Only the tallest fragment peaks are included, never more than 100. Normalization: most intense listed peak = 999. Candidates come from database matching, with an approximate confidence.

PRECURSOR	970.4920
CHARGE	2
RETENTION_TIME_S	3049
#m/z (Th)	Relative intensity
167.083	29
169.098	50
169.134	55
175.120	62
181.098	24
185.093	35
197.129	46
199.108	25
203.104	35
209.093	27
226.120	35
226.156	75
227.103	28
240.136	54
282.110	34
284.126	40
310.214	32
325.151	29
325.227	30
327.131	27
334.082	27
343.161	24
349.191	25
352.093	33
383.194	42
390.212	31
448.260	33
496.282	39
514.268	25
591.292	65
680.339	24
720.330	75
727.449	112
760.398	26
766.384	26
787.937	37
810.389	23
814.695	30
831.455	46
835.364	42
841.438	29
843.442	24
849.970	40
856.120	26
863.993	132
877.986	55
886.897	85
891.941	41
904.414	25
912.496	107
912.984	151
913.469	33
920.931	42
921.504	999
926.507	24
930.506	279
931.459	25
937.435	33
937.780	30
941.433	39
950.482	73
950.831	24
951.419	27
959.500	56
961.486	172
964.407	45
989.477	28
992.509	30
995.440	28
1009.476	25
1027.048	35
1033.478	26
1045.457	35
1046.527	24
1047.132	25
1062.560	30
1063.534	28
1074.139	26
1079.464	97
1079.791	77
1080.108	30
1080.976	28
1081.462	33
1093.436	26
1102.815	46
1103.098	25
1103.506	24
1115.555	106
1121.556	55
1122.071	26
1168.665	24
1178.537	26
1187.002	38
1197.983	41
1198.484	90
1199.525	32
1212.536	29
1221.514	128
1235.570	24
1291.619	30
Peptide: DYSPAVSGLRS[Phospho]PITIQR (90%)
Elemental formula: C81H135N24O29P
Calculated mass: 1938.9564 Da
Precursor mass error: +6.7 ppm
Matched intensity: 35%
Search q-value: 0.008
Protein's organism: Mus musculus
Precursor neutral mass: 1938.969 Da
Residues the ladder does not order: P4-S7, G8-R10, P12-Q16
Peak identities:
- 175.120: y1
- 720.330: b7
- 727.449: y6
- 787.937: y14^2
- 810.389: b15-H2O^2
- 831.455: y15^2
- 863.993: y16-H3PO4^2
- 912.984: y16^2
- 921.504: parent-H3PO4^2
- 961.486: parent-H2O^2
- 1046.527: b10
- 1115.555: b11-H3PO4

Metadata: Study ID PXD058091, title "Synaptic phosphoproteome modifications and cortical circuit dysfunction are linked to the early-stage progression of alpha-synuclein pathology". The sample was sourced from Mus musculus. Experimental condition: strain: C57; material: sensorimotor cortex homogenate; treatment: alpha-synuclein preformed fibrils; time: 3 months post-injection; extract: phosphopeptide enrichment (PolyMAC). enzyme=trypsin. Fragmentation by HCD; spectra measured on Orbitrap Fusion Lumos.